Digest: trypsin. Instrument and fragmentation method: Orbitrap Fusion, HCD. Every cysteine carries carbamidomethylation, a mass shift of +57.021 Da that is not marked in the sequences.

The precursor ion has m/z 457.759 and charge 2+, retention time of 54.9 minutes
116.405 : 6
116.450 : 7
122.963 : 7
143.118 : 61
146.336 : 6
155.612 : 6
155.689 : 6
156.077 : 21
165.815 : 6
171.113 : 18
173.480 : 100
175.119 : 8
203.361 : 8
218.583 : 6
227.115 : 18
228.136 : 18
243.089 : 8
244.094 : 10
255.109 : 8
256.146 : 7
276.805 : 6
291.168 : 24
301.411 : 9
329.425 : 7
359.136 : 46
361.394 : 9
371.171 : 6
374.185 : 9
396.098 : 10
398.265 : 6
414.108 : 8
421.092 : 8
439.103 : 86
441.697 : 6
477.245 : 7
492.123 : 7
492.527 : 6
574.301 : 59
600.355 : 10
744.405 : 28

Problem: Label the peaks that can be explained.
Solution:
143.118,a2
574.301,y5
744.405,y7
291.168,y3
228.136,b3
171.113,b2
477.245,y4
371.171,internal-PWS

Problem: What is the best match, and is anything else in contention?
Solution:
1. AVGLPWSGK (99%)